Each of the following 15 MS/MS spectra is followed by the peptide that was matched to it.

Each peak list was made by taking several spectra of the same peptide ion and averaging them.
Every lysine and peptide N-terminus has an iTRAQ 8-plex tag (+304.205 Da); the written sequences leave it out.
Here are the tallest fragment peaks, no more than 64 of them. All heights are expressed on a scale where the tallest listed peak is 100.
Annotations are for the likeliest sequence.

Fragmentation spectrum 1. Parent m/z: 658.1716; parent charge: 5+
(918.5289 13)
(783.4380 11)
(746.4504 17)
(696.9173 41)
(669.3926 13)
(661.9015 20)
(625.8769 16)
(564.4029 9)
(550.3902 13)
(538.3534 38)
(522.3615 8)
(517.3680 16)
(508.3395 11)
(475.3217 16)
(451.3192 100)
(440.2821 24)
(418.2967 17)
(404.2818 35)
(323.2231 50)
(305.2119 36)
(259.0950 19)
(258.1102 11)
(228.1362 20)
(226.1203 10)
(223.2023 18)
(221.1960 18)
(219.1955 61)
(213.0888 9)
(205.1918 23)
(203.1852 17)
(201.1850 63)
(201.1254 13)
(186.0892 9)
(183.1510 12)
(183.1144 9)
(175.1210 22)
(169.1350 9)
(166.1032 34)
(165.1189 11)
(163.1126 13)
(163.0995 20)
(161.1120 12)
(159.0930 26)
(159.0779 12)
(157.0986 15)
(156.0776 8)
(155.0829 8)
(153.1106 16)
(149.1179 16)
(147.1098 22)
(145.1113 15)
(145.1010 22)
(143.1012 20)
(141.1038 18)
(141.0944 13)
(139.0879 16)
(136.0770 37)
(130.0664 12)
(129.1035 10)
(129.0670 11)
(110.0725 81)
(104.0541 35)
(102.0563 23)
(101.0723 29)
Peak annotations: 451.32 (y1); 538.35 (y2); 669.39 (y3); 783.44 (y4); 404.28 (b1); 517.37 (b2); 625.88 (b9++); 696.92 (b11++); 746.45 (b12++); 258.11 (internal DAA); 101.07 (Q immonium); 102.06 (E immonium); 104.05 (M immonium); 110.07 (H immonium); 305.21 (whole tag)
Rank 1: VLPITIHGDAAVTGQGVVQETLNMSK 90%
Cleavages seen: 9 of 25 | Organism: Escherichia coli

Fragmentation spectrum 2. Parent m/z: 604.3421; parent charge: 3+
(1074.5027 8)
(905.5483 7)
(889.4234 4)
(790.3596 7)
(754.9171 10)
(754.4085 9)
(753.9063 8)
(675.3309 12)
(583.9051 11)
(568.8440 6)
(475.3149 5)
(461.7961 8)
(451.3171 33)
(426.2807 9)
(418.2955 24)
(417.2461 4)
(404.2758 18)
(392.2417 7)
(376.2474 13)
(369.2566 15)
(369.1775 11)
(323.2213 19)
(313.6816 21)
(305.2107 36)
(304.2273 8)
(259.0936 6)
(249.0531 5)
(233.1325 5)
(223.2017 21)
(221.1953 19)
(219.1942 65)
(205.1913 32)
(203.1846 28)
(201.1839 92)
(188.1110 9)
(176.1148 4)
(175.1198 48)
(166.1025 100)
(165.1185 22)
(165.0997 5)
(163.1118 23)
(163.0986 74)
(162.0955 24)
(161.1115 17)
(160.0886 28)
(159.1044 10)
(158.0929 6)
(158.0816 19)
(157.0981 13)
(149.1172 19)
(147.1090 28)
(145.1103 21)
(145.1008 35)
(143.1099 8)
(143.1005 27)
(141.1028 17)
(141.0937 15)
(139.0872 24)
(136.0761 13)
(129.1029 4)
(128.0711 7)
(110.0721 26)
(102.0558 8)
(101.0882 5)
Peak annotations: 175.12 (y1); 417.25 (y3); 675.33 (y5); 790.36 (y6); 889.42 (y7); 1074.50 (y9); 369.26 (b1++); 426.28 (b2++); 461.80 (b3++); 568.84 (b5++); 158.09 (y1-NH3); 905.55 (b3-NH3); 102.06 (E immonium); 305.21 (whole tag)
Rank 1: KNAVDEEIER 90%
Cleavages seen: 7 of 9 | Organism: Escherichia coli

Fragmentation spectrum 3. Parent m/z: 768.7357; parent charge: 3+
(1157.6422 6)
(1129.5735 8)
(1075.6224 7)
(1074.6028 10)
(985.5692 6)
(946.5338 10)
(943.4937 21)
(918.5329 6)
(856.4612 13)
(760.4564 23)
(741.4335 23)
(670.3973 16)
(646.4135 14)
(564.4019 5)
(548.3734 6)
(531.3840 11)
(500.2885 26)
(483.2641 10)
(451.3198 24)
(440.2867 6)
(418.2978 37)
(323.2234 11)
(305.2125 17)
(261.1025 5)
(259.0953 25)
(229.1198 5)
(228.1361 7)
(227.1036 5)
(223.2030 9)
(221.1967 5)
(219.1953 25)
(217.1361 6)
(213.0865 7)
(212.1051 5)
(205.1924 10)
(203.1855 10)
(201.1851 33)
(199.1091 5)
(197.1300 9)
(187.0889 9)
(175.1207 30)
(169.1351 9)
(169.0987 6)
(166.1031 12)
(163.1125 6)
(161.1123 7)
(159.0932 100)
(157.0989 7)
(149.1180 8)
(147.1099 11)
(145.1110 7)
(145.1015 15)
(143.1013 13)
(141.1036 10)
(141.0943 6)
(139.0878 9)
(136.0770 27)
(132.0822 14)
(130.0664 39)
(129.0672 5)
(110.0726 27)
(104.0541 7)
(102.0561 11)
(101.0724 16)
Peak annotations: 175.12 (y1); 500.29 (y4); 670.40 (y6); 741.43 (y7); 856.46 (y8); 943.49 (y9); 1129.57 (y10); 418.30 (b1); 531.38 (b2); 646.41 (b3); 760.46 (b5); 946.53 (b6); 1074.60 (b7); 483.26 (y4-NH3); 1157.64 (b8-H2O); 918.53 (a6); 101.07 (Q immonium); 102.06 (E immonium); 159.09 (W immonium); 305.21 (whole tag); 1075.62 (b7 isotope)
Rank 1: LLDGGWQTWSDAGLPVER 99%
Cleavages seen: 13 of 17 | Organism: Escherichia coli

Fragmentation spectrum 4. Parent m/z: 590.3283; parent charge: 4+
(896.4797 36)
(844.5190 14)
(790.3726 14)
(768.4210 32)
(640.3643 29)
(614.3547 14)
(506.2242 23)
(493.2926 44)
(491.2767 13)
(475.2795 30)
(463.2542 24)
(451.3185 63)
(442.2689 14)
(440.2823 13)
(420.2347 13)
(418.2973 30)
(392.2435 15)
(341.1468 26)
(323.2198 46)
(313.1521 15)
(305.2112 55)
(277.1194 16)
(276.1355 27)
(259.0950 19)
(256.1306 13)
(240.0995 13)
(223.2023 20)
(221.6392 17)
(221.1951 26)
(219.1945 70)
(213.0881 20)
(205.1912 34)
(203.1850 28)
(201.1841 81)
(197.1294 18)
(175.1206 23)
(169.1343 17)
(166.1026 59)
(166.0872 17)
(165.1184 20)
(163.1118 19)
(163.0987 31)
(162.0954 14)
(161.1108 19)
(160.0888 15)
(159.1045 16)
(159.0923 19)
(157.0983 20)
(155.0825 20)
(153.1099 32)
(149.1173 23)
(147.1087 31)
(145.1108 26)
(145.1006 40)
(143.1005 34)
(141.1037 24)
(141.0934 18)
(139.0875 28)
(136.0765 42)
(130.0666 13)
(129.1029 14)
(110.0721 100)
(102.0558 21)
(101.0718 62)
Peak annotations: 166.09 (y1); 506.22 (y4); 392.24 (b1); 493.29 (b2); 640.36 (b3); 768.42 (b4); 896.48 (b5); 276.14 (y2-H2O); 277.12 (y2-NH3); 475.28 (b2-H2O); 101.07 (Q immonium); 305.21 (whole tag)
Rank 1: STFQQLPGTGVKPDQF 90%
Cleavages seen: 7 of 15 | Organism: Escherichia coli

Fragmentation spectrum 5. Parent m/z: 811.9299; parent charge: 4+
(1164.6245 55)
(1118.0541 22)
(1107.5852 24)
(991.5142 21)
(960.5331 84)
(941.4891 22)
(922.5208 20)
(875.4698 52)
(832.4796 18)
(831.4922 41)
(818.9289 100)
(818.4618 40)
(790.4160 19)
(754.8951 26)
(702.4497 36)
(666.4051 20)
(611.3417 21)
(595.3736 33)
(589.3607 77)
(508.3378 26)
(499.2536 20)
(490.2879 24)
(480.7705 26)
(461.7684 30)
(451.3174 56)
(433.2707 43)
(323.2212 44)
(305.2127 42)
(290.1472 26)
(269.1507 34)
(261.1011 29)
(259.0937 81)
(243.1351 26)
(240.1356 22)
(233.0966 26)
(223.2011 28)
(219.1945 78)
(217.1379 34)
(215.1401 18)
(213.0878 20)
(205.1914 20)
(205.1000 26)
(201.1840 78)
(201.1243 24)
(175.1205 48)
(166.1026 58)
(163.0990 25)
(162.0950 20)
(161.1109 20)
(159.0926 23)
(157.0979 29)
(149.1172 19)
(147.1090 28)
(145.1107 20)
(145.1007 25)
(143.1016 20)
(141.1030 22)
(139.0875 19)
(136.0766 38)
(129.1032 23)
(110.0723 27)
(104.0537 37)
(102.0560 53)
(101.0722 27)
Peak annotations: 175.12 (y1); 290.15 (y2); 922.52 (y5); 461.77 (y5++); 611.34 (y8++); 754.90 (y11++); 790.42 (y12++); 818.93 (y13++); 875.47 (y14++); 991.51 (y16++); 433.27 (b1); 490.29 (b2); 589.36 (b3); 702.45 (b4); 831.49 (b5); 960.53 (b6); 1107.59 (b7); 1164.62 (b8); 101.07 (Q immonium); 102.06 (E immonium); 104.05 (M immonium); 305.21 (whole tag)
Rank 1: QGVLEEFGVTMIGATADAIDKAEDR 99%
Cleavages seen: 17 of 24 | Organism: Escherichia coli

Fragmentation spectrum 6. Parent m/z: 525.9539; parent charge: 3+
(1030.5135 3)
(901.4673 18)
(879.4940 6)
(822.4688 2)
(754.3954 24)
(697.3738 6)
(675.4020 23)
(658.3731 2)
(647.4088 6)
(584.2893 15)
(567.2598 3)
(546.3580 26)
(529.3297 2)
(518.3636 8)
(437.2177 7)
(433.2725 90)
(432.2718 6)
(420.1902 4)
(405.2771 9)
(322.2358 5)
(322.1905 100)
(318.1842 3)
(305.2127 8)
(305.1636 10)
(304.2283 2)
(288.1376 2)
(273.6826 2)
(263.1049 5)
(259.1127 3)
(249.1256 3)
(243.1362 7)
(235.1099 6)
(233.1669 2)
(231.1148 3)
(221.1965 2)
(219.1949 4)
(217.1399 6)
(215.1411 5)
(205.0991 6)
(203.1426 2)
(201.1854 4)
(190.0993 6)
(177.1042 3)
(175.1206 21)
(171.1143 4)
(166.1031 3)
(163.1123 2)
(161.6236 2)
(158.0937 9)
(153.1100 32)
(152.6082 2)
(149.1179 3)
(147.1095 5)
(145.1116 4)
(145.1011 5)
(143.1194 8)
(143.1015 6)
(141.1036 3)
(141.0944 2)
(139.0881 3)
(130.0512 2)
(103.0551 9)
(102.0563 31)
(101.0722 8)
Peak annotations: 175.12 (y1); 322.19 (y2); 437.22 (y3); 584.29 (y4); 697.37 (y5); 754.40 (y6); 901.47 (y7); 1030.51 (y8); 433.27 (b1); 546.36 (b2); 675.40 (b3); 822.47 (b4); 879.49 (b5); 158.09 (y1-NH3); 305.16 (y2-NH3); 420.19 (y3-NH3); 567.26 (y4-NH3); 529.33 (b2-NH3); 658.37 (b3-NH3); 405.28 (a1); 518.36 (a2); 647.41 (a3); 143.12 (internal GL-CO); 171.11 (internal GL); 177.10 (internal FG-CO); 205.10 (internal FG); 215.14 (internal LE-CO); 235.11 (internal FD-CO); 243.14 (internal LE); 263.10 (internal FD); 318.18 (internal FGL); 101.07 (Q immonium); 102.06 (E immonium); 305.21 (whole tag)
Rank 1: QLEFGLFDFR 99%
Cleavages seen: 9 of 9 | Organism: Escherichia coli

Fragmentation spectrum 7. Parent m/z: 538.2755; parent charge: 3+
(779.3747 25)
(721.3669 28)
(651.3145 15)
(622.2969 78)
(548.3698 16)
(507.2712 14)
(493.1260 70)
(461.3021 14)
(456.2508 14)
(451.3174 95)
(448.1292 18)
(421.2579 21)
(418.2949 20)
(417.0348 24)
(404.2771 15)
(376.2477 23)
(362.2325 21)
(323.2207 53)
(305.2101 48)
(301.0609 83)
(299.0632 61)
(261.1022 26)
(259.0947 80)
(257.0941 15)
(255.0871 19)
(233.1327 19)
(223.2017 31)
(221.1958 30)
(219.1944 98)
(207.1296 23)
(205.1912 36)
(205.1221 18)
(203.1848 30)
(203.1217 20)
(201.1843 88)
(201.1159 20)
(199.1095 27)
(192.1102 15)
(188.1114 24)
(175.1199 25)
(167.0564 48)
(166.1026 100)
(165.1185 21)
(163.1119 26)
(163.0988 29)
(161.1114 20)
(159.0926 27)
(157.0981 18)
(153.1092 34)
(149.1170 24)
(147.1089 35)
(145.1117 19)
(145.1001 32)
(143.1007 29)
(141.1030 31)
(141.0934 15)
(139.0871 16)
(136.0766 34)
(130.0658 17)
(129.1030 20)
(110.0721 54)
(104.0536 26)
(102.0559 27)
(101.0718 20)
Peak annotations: 175.12 (y1); 421.26 (y3); 651.31 (y5); 779.37 (y6); 507.27 (b2); 622.30 (b3); 721.37 (b4); 101.07 (Q immonium); 305.21 (whole tag)
Rank 1: SN(+0.98)DVIQDDVFR 90%
Cleavages seen: 7 of 10 | Organism: Escherichia coli

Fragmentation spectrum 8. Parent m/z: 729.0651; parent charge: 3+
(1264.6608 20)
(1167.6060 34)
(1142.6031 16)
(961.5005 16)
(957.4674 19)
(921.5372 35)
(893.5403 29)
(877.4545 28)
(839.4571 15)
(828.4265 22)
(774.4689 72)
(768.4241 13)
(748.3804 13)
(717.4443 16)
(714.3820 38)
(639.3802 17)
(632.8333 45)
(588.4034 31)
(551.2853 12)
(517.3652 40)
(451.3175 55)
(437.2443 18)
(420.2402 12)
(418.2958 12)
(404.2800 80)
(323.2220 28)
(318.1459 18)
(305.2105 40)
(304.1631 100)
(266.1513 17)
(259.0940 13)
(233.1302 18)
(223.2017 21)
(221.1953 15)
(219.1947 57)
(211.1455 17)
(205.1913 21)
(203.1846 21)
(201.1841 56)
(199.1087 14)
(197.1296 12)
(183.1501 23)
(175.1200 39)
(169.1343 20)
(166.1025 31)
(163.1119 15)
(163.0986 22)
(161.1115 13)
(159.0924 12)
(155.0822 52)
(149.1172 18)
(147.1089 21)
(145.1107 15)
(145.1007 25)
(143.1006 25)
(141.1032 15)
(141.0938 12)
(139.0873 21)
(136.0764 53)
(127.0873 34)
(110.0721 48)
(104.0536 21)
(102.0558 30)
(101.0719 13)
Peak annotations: 175.12 (y1); 304.16 (y2); 714.38 (y6); 828.43 (y7); 957.47 (y8); 1167.61 (y10); 1264.66 (y11); 632.83 (y11++); 404.28 (b1); 517.37 (b2); 588.40 (b3); 717.44 (b4); 774.47 (b5); 921.54 (b6); 893.54 (a6); 437.24 (internal PPLE); 551.29 (internal PPLEN); 102.06 (E immonium); 305.21 (whole tag)
Rank 1: VLAEGFPPLENPVVDER 99%
Cleavages seen: 12 of 16

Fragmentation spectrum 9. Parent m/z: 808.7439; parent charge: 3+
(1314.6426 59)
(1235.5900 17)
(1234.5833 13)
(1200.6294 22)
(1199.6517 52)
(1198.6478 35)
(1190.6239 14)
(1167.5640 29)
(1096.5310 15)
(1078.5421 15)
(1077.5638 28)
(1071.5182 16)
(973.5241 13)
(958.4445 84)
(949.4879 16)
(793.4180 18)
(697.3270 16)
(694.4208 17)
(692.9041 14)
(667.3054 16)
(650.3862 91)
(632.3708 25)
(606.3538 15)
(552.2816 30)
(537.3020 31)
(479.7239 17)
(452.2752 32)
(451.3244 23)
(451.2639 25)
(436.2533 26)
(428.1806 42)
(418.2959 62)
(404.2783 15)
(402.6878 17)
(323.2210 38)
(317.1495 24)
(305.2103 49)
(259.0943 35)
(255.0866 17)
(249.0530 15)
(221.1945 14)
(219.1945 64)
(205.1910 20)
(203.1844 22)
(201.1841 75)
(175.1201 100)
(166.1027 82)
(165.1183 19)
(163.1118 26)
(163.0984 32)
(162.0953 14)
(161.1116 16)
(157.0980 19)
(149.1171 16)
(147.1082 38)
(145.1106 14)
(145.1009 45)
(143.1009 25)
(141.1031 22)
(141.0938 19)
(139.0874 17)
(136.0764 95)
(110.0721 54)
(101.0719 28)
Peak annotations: 175.12 (y1); 552.28 (y4); 667.31 (y5); 402.69 (y6++); 958.44 (y8); 479.72 (y8++); 1071.52 (y9); 1234.58 (y10); 436.25 (b1); 537.30 (b2); 650.39 (b3); 949.49 (b6); 1077.56 (b7); 1190.62 (b8); 632.37 (b3-H2O); 428.18 (internal PSDQ); 101.07 (Q immonium); 110.07 (H immonium); 136.08 (Y immonium); 305.21 (whole tag); 1235.59 (y10 isotope)
Rank 1: MTIPSDQLYLPGHDYVDR 99%
Cleavages seen: 12 of 17 | Organism: Escherichia coli

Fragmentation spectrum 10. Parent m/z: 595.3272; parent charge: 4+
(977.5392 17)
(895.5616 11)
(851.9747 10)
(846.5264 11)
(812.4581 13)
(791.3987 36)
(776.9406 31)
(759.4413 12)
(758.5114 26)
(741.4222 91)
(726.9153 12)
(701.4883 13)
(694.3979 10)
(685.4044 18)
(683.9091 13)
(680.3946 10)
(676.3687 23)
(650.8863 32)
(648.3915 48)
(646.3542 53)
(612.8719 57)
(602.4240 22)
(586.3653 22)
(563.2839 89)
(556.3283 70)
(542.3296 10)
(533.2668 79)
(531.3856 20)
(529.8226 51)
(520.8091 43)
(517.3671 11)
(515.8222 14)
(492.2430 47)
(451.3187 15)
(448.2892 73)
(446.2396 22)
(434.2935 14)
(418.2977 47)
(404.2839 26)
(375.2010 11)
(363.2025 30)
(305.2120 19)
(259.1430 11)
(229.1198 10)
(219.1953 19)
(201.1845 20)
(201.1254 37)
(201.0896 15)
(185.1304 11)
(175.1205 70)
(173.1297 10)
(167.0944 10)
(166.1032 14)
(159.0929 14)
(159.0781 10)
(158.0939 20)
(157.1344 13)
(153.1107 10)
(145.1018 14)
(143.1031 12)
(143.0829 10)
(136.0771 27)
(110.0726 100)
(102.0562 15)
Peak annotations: 175.12 (y1); 363.20 (y3); 492.24 (y4); 563.28 (y5); 676.37 (y6); 791.40 (y7); 418.30 (b1); 531.39 (b2); 602.42 (b3); 701.49 (b4); 758.51 (b5); 895.56 (b6); 448.29 (b6++); 529.82 (b7++); 586.37 (b8++); 650.89 (b9++); 694.40 (b10++); 851.97 (b13++); 158.09 (y1-NH3); 259.14 (y2-NH3); 520.81 (b7-H2O++); 685.40 (b10-H2O++); 157.13 (internal LA-CO); 173.13 (internal TV-CO); 185.13 (internal LA); 201.09 (internal AE); 201.13 (internal TV); 229.12 (internal DI); 102.06 (E immonium); 110.07 (H immonium); 136.08 (Y immonium); 305.21 (whole tag)
Rank 1: LLAVGHYLESTVDIAESTR 99%
Cleavages seen: 16 of 18 | Organism: Escherichia coli

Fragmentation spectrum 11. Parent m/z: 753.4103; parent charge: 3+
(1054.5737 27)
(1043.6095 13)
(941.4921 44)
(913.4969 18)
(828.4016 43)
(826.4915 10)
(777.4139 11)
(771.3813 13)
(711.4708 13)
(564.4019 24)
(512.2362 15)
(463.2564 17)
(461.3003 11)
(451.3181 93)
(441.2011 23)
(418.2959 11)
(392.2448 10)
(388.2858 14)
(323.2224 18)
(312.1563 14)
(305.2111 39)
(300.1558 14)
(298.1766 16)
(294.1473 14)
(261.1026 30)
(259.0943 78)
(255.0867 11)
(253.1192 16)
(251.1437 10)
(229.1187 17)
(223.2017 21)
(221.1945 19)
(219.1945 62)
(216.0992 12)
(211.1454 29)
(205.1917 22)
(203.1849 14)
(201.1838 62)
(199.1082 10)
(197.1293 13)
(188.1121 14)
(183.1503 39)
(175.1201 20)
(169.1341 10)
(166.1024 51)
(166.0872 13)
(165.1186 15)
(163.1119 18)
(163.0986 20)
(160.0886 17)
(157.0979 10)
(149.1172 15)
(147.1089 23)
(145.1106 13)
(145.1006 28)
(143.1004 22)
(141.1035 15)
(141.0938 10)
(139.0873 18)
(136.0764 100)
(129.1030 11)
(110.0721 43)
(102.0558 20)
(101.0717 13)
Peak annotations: 451.32 (y1); 564.40 (y2); 711.47 (y3); 826.49 (y4); 392.24 (b1); 771.38 (b4); 828.40 (b5); 941.49 (b6); 1054.57 (b7); 913.50 (a6); 136.08 (Y immonium); 305.21 (whole tag)
Rank 1: STYDGLLYNTDFIK 99%
Cleavages seen: 9 of 13 | Organism: Escherichia coli

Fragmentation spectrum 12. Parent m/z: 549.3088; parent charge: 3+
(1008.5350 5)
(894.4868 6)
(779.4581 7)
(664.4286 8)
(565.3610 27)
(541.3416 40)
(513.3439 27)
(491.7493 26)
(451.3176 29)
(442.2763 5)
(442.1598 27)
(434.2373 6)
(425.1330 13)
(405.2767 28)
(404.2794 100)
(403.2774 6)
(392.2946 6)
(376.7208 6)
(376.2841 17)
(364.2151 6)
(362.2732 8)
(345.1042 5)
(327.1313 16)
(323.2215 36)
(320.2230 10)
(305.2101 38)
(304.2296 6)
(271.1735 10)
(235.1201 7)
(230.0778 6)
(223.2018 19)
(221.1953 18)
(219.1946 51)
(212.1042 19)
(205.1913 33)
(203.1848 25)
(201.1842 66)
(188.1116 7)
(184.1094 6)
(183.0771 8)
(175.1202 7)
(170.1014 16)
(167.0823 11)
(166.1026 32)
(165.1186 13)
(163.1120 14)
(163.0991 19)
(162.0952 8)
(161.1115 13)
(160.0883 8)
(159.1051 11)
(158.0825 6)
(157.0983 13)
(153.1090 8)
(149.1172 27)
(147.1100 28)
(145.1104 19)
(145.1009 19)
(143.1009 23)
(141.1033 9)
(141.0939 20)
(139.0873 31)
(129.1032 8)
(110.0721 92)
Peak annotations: 451.32 (y1); 565.36 (y2); 664.43 (y3); 779.46 (y4); 894.49 (y5); 1008.54 (y6); 404.28 (b1); 541.34 (b2); 271.17 (b2++); 376.72 (b4++); 434.24 (b5++); 491.75 (b6++); 376.28 (a1); 513.34 (a2); 327.13 (internal PND); 345.10 (internal NDD); 442.16 (internal PNDD); 110.07 (H immonium); 305.21 (whole tag); 405.28 (b1 isotope)
Rank 1: VHPNDDVNK 99%
Cleavages seen: 8 of 8 | Organism: Escherichia coli

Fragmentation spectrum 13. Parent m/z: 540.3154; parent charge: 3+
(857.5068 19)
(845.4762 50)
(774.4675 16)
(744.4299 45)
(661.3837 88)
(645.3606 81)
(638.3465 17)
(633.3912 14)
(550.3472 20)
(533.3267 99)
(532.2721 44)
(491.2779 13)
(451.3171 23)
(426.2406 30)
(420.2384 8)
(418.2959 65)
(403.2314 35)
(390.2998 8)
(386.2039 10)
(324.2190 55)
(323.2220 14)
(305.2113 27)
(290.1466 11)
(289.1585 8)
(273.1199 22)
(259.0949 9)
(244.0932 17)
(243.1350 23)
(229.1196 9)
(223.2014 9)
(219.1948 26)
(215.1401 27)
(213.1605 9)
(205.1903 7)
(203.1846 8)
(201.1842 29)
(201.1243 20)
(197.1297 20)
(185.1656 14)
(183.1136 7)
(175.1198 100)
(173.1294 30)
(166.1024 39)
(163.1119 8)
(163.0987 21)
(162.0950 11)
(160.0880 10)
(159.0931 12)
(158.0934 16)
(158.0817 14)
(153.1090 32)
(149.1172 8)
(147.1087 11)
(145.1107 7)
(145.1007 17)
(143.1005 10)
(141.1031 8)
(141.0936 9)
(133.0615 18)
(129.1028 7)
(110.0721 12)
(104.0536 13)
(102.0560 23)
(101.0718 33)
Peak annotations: 175.12 (y1); 290.15 (y2); 403.23 (y3); 532.27 (y4); 645.36 (y5); 744.43 (y6); 845.48 (y7); 418.30 (b1); 533.33 (b2); 661.38 (b3); 774.47 (b4); 158.09 (y1-NH3); 273.12 (y2-NH3); 386.20 (y3-NH3); 857.51 (b5-H2O); 390.30 (a1); 633.39 (a3); 173.13 (internal TV-CO); 183.11 (internal TV-H2O); 185.17 (internal VI-CO); 197.13 (internal LT-H2O); 201.12 (internal TV); 213.16 (internal VI); 215.14 (internal LT); 229.12 (internal LD); 243.14 (internal IE); 244.09 (internal DQ); 101.07 (Q immonium); 102.06 (E immonium); 305.21 (whole tag)
Rank 1: LDQLTVIELDR 99%
Cleavages seen: 10 of 10 | Organism: Escherichia coli

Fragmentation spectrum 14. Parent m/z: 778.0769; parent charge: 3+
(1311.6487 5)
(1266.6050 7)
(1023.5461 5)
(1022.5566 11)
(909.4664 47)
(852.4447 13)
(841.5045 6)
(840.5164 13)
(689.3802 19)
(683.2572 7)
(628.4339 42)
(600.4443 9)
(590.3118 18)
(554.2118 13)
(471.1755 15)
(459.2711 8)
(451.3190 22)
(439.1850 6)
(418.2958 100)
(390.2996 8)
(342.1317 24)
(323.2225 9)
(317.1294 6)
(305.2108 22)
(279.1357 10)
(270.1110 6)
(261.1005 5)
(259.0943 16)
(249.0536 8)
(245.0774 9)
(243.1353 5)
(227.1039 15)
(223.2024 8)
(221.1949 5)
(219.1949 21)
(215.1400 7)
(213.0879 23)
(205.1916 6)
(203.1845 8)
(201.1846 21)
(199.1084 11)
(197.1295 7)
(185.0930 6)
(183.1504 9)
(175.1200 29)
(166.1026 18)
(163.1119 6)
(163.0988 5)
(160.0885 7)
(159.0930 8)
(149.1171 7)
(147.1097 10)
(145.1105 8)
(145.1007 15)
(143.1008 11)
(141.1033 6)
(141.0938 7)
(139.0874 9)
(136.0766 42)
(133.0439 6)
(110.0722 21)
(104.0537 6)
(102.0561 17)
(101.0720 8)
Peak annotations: 175.12 (y1); 459.27 (y4); 590.31 (y5); 689.38 (y6); 852.44 (y7); 909.47 (y8); 1022.56 (y9); 418.30 (b1); 628.43 (b3); 840.52 (b5); 390.30 (a1); 600.44 (a3); 185.09 (internal PD-CO); 199.11 (internal PE-CO); 213.09 (internal PD); 215.14 (internal EL-CO); 227.10 (internal PE); 243.14 (internal EL); 245.08 (internal ED); 317.13 (internal MNA); 342.13 (internal DPE); 439.19 (internal PDPE); 471.18 (internal PEDE); 554.21 (internal PDPED); 683.26 (internal PDPEDE); 102.06 (E immonium); 104.05 (M immonium); 136.08 (Y immonium); 305.21 (whole tag); 1023.55 (y9 isotope)
Rank 1: LPIPDPEDELGYVMNAVR 99%
Cleavages seen: 10 of 17 | Organism: Escherichia coli

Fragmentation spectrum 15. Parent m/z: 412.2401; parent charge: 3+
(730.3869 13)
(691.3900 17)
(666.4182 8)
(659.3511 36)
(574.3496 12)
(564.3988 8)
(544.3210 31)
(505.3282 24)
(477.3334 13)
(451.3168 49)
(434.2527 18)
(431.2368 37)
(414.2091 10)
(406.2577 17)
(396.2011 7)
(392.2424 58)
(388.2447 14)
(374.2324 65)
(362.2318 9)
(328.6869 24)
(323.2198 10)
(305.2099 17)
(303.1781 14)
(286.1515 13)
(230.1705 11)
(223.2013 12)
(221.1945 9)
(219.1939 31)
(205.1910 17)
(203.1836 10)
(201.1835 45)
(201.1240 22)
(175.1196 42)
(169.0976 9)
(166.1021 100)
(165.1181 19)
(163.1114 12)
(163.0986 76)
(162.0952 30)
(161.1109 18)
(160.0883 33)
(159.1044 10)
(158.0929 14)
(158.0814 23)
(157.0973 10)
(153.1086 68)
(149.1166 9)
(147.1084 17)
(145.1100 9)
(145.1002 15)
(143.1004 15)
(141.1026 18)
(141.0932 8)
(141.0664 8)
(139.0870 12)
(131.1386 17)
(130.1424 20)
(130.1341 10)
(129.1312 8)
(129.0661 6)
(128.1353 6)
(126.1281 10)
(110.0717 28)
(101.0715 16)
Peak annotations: 175.12 (y1); 303.18 (y2); 431.24 (y3); 544.32 (y4); 659.35 (y5); 730.39 (y6); 392.24 (b1); 505.33 (b2); 691.39 (b4); 158.09 (y1-NH3); 286.15 (y2-NH3); 414.21 (y3-NH3); 477.33 (a2); 101.07 (Q immonium); 305.21 (whole tag)
Rank 1: SLADIQQR 99%
Cleavages seen: 7 of 7 | Organism: Escherichia coli

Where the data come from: Sample organism: Escherichia coli. Acquired with HCD fragmentation.